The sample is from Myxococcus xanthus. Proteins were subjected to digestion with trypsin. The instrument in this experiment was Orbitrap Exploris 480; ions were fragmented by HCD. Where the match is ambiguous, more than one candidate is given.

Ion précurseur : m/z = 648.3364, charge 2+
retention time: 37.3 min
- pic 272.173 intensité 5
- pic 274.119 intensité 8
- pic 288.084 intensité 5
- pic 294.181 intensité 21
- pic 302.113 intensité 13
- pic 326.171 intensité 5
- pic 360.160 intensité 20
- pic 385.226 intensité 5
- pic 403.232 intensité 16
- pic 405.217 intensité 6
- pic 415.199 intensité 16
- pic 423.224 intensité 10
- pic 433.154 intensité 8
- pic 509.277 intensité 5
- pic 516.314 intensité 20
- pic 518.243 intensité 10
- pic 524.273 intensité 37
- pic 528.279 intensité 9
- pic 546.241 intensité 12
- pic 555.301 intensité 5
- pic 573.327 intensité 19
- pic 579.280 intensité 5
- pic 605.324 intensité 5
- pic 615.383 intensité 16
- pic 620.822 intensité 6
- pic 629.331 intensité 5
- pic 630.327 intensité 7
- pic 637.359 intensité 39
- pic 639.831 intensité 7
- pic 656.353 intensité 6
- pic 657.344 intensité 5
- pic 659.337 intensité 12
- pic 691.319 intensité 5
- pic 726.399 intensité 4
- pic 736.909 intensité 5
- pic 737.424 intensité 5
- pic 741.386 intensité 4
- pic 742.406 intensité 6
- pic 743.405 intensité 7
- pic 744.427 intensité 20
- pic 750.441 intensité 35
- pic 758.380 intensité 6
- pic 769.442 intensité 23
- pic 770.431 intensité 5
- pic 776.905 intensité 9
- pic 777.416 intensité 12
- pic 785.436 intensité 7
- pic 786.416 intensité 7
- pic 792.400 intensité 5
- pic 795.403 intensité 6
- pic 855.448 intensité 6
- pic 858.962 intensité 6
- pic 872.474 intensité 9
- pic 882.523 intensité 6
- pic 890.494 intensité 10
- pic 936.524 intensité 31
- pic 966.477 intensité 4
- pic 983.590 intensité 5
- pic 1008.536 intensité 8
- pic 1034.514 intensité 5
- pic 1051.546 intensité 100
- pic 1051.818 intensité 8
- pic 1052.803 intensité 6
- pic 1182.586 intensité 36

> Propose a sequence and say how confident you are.
IMDWLITEFK
Confidence: firm

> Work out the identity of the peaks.
294.181: y2, 423.224: y3, 524.273: y4, 637.359: y5, 750.441: y6, 936.524: y7, 1051.546: y8, 1182.586: y9, 360.160: b3, 546.241: b4, 405.217: y3-H2O, 1034.514: y8-NH3, 855.448: b7-H2O, 518.243: a4, 639.831: parent-NH3 2+, 274.119: int. DW-CO, 302.113: int. DW, 415.199: int. DWL, 433.154: int. MDW, 528.279: int. DWLI
Probably mixed in: RPEATSKVEELATGTFQEVILDR, charge 4, m/z 648.09; its peaks: 403.232: y3, 516.314: y4, 615.383: y5, 744.427: y6